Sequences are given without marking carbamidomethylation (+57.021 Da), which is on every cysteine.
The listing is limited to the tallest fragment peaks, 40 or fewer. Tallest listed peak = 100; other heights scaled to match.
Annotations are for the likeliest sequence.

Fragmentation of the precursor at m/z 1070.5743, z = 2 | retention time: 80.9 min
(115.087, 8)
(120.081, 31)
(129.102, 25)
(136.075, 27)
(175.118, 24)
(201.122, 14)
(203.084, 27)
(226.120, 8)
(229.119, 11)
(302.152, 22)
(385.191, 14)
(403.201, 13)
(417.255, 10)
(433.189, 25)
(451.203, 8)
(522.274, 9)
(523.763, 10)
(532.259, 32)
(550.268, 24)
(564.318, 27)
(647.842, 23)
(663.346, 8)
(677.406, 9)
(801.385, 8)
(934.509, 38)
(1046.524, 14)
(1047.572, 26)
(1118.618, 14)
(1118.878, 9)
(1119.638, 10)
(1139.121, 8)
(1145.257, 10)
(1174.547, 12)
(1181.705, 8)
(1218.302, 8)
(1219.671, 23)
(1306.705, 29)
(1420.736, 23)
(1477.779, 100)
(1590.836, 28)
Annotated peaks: {"1477.779": "y13", "203.084": "b2", "302.152": "b3", "403.201": "b4", "550.268": "b5", "663.346": "b6", "385.191": "b4-H2O", "532.259": "b5-H2O", "522.274": "a5", "120.081": "imm F"}
Call: MAVTFIGNSTAIQ(deam)ELFKRI [possible] / MAVTFIGN(deam)STAIQELFKRI [unlikely]

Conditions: In terms of species, the sample is from Homo sapiens. Method used for fragmentation: HCD.